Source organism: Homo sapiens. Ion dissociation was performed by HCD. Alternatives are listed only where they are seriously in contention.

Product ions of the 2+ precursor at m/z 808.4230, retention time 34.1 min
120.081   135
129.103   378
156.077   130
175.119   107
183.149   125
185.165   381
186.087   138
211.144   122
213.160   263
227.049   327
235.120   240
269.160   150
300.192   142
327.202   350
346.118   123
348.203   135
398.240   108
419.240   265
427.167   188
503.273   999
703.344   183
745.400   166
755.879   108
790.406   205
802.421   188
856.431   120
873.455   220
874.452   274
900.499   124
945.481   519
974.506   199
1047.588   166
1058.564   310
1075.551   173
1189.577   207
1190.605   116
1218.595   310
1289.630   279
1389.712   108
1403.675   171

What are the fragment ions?
- 156.08: y1 +H
- 269.16: y2 +I
- 503.27: y4 +PH
- 745.40: y6 +EL
- 945.48: y8 +AE
- 1058.56: y9 +L
- 1218.60: y10 +C(cam)
- 1289.63: y11 +A
- 1403.68: y12 +N
- 213.16: b2 +LV
- 327.20: b3 +N
- 398.24: b4 +A
- 856.43: y7-H2O
- 185.17: a2
- 183.15: internal LP-CO
- 186.09: internal NA
- 211.14: internal LP
- 235.12: internal PH
- 346.12: internal NAC(cam)
- 348.20: internal LPH

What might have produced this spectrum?
LVNAC(cam)LAEELPHIH
Confidence: 0.90

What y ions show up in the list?
y1, y2, y4, y6, y8, y9, y10, y11 and y12.

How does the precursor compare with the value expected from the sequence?
The calculated value is m/z 808.4167, and the resulting error is +7.8 ppm.

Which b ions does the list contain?
b2, b3 and b4.